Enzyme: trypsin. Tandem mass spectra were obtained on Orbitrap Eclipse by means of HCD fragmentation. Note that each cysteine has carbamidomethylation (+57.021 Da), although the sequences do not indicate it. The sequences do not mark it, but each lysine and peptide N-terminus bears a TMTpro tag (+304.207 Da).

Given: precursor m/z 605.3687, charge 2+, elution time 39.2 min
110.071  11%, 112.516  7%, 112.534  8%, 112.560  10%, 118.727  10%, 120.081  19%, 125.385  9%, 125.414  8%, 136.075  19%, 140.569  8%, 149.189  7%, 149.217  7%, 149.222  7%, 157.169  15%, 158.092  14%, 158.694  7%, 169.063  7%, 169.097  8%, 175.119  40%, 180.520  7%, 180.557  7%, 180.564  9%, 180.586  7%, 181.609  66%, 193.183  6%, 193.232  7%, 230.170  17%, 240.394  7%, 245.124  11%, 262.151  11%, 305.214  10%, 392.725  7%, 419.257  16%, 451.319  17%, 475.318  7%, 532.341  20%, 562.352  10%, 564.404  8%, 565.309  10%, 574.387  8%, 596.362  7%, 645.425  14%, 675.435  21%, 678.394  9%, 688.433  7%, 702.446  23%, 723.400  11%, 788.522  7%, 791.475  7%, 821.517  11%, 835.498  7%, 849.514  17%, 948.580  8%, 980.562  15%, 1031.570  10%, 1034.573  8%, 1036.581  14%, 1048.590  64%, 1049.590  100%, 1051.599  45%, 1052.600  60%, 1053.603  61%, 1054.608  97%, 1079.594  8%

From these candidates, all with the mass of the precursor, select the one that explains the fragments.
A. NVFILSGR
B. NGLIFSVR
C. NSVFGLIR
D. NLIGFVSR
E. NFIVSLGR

Option D, NLIGFVSR. Matching b and y ions: 3 for A, 5 for B, 3 for C, 11 for D and 3 for E.

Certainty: firm
Peak annotations:
mz,ion
175.119,y1 +R
262.151,y2 +S
565.309,y5 +GFV
678.394,y6 +I
791.475,y7 +L
419.257,b1 +N
532.341,b2 +L
645.425,b3 +I
702.446,b4 +G
849.514,b5 +F
948.580,b6 +V
158.092,y1-NH3
245.124,y2-NH3
821.517,a5
596.362,precursor-H2O²⁺
120.081,imm F
305.214,whole tag